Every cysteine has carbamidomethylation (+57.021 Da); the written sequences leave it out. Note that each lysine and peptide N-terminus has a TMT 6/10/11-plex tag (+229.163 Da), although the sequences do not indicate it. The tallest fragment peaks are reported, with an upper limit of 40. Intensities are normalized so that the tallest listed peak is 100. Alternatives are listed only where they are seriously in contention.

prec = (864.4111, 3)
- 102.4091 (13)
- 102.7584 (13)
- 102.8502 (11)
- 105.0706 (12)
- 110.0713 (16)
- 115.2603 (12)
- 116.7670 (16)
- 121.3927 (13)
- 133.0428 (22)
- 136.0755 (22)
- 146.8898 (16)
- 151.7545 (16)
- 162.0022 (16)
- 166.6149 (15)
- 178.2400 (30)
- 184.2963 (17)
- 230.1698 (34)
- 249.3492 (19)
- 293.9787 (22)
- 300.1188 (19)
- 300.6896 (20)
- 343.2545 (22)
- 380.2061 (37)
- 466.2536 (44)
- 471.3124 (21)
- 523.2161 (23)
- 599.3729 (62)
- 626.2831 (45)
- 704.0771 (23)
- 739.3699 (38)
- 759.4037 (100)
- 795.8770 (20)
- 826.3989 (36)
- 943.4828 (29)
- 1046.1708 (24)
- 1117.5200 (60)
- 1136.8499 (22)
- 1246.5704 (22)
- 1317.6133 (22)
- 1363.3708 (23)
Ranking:
  IQQCPSTETAEYQSLCPHGR (99%)
Monoisotopic mass: 2590.2107 Da | Precursor mass error: +0.3 ppm | Explained intensity: 57% | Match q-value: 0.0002 | Measured neutral mass: 2590.211 Da | Order taken from the database: P5-S6, T7-T9, Y12-Q13, P17-R20
Annotated peaks: 759.4037 = b4; 599.3729 = b3; 1117.5200 = y9; 626.2831 = y5; 466.2536 = y4; 739.3699 = y6; 826.3989 = y7; 230.1698 = intact tag; 943.4828 = b6; 133.0428 = immonium C(cam); 343.2545 = b1; 1246.5704 = y10; 1317.6133 = y11; 136.0755 = immonium Y; 471.3124 = b2; 110.0713 = immonium H

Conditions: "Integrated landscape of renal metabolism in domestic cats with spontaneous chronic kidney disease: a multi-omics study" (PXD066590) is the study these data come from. The sample was sourced from Felis catus. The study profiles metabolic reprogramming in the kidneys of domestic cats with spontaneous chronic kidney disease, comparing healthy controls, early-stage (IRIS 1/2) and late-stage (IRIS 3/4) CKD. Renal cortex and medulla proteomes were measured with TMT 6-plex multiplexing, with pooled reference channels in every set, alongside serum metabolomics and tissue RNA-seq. Sample details: material: kidney medulla. For digestion, trypsin was used. MS instrument: Orbitrap Fusion Lumos.